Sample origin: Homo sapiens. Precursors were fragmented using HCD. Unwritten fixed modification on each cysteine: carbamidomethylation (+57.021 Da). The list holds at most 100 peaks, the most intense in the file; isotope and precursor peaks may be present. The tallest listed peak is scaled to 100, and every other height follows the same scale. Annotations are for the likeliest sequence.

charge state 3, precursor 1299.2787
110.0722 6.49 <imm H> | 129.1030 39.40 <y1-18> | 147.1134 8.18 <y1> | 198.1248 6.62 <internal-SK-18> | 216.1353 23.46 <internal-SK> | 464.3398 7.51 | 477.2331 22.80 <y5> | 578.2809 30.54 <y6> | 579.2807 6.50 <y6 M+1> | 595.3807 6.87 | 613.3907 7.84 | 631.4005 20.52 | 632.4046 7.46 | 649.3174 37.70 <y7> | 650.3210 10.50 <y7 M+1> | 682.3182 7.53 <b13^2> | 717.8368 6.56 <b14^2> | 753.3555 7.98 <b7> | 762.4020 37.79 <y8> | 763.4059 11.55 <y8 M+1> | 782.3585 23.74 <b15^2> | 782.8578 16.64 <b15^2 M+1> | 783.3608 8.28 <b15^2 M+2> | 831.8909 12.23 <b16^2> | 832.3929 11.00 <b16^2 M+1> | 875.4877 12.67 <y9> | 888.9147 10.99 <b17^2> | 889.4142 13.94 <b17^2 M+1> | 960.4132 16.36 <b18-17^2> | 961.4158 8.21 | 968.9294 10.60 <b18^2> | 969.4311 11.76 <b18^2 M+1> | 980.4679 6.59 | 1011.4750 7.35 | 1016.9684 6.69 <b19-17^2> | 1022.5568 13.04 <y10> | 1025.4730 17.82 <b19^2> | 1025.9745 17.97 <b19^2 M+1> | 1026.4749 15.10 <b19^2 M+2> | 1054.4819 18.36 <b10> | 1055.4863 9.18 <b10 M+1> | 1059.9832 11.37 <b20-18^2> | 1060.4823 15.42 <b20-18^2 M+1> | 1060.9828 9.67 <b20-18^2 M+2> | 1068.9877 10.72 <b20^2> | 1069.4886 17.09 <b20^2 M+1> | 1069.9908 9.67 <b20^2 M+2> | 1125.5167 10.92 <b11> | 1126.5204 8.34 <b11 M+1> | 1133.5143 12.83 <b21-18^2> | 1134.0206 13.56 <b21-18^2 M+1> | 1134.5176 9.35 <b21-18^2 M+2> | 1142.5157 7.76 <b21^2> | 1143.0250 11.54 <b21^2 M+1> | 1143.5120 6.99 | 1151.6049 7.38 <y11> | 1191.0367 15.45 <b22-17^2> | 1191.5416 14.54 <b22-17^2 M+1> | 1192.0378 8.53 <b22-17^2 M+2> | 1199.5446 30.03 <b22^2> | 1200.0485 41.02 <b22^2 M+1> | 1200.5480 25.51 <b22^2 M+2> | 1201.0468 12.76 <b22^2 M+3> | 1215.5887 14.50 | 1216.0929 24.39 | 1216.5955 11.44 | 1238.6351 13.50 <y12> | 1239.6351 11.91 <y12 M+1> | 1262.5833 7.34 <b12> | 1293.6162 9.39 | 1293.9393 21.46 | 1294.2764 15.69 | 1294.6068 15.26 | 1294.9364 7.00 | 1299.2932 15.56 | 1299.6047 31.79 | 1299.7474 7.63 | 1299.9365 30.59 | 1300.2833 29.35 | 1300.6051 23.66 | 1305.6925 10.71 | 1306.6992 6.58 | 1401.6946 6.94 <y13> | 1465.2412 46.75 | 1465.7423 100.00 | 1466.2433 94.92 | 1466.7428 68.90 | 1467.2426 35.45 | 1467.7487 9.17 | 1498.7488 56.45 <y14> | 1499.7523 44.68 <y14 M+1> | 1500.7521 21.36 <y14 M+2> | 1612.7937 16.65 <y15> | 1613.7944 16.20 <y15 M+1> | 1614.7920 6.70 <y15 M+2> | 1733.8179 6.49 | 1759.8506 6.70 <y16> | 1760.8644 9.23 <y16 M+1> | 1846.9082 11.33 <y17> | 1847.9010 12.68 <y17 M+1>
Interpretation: N[Deamidated]TSKPSHSVDAHTAEVNCLSFNPYSEFILATGSADK [99%]
PTMs: deamidation on N1
Elemental formula: C168H255N45O60S
Calculated monoisotopic mass: 3894.8007 Da
Mass error: +3.5 ppm
Bonds covered: 24 of 35
Neutral mass: 3894.814 Da